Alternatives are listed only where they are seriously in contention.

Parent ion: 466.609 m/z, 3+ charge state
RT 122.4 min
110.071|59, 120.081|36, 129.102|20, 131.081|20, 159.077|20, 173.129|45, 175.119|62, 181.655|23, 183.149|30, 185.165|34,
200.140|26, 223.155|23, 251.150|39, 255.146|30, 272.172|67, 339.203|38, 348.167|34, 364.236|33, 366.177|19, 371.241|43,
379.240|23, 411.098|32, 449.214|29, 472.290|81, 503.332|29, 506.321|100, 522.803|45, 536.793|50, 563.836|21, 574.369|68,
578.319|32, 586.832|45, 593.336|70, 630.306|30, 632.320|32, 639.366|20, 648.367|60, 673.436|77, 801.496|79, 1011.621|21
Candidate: ASLDPLQVASLRK (prob. 99%)
Mods: none
Intensity explained: 30%
Bonds covered: 7 of 12
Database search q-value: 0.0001
Protein match: Conserved ATPase (Rv0435c, P96281)
Location: 707-719
Observed mass: 1396.805 Da
Order taken from the database: A1-S2, P5-L6, S10-K13
Peak labels:
m/z 503.332: y4
m/z 574.369: y5 +A
m/z 673.436: y6 +V
m/z 801.496: y7 +Q
m/z 506.321: y9(2+) +PL
m/z 563.836: y10(2+) +D
m/z 159.077: b2 +AS
m/z 129.102: y1-H2O
m/z 200.140: y3-NH3(2+)
m/z 131.081: a2
m/z 339.203: internal PLQ

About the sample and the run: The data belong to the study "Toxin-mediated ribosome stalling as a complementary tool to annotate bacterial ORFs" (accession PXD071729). The sample was sourced from Mycobacterium tuberculosis H37Rv. The proteins underwent trypsin digestion. For these measurements the instrument was Orbitrap Eclipse.